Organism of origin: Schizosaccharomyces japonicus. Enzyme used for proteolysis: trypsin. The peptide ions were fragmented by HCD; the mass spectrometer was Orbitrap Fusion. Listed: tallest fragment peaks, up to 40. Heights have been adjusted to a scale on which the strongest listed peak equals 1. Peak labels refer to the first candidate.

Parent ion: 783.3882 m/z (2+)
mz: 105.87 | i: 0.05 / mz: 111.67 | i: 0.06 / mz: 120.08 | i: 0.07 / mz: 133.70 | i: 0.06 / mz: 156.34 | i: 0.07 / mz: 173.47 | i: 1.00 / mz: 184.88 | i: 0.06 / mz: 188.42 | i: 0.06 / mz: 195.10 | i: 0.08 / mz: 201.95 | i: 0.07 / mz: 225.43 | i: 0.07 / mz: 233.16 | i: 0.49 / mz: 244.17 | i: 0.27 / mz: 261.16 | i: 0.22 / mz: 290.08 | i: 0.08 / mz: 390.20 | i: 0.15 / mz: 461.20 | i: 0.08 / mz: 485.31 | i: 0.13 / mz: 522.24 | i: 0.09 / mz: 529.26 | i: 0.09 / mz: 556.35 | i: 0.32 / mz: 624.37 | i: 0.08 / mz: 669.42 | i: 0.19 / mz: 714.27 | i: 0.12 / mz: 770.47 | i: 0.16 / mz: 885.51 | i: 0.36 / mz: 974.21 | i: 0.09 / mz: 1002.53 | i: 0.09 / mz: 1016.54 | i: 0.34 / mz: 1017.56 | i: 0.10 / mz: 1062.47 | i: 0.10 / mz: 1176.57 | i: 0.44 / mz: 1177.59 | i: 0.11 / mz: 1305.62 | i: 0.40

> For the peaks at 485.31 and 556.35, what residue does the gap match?
Between the peaks lies a gap of 71.04, matching alanine (A), for which the residue mass is 71.04.

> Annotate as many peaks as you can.
244.17 -> y2 | 485.31 -> y4 | 556.35 -> y5 | 669.42 -> y6 | 770.47 -> y7 | 885.51 -> y8 | 1016.54 -> y9 | 1176.57 -> y10 | 1305.62 -> y11 | 261.16 -> b2 | 390.20 -> b3 | 233.16 -> a2 | 290.08 -> internal EC(+57.02) | 461.20 -> internal MDTL | 120.08 -> immonium F

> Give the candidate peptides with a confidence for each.
FIEC(+57.02)MDTLAQLPK (prob. 0.99)

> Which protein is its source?
C3H1-type domain-containing protein (red5, B6JVP1), residues 172 to 184.